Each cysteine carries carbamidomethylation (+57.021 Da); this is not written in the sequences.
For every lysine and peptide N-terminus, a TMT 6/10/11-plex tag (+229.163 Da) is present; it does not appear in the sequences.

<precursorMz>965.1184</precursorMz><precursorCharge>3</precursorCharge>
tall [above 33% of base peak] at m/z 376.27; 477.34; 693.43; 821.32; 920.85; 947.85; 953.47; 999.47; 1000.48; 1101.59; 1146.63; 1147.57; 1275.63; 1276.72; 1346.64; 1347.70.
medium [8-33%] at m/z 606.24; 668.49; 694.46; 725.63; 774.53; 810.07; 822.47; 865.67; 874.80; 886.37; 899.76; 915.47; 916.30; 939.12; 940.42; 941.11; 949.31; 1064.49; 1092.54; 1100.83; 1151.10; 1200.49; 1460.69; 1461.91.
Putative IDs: {"LSLNNDIFEANS(ph)DSDQQSETK": "90%", "LSLNNDIFEANSDS(ph)DQQSETK": "10%"}
Modifications: phosphorylation on S12
Molecular formula: C112[13C]8H192N29[15N]2O49P
Matched intensity: 73%
Bonds covered: 13 of 20
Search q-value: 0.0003
Source protein: M-phase phosphoprotein 8 (MPHOSPH8, Q99549)
Labelled peaks (best match):
y1	376.27
y2	477.34
y3	606.24
y4	693.43
y5	821.32
y6	949.31
y7	1064.49
y11++	774.53
y12++	810.07
y13++	874.80
y14++	947.85
b6	886.37
b7	999.47
b8	1146.63
b9	1275.63
b10	1346.64
b11	1460.69
b14++	915.47
b17++	1100.83
y10-H3PO4++	668.49
y11-H3PO4++	725.63
y14-H2O++	939.12
b19-H2O++ or b19-NH3++	1200.49
y4 13C	694.46
y5 13C	822.47
b7 13C	1000.48
b8 13C	1147.57
b9 13C	1276.72
b10 13C	1347.70

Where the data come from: The sample was prepared from Homo sapiens. Sample details: strain: HEK293T; material: cells; extract: phosphopeptide enrichment (Fe-NTA); fraction: 5. The digest was prepared with trypsin. Recorded with CID fragmentation (instrument: Orbitrap Fusion Lumos). Expect fragment mass errors of up to 0.5 m/z.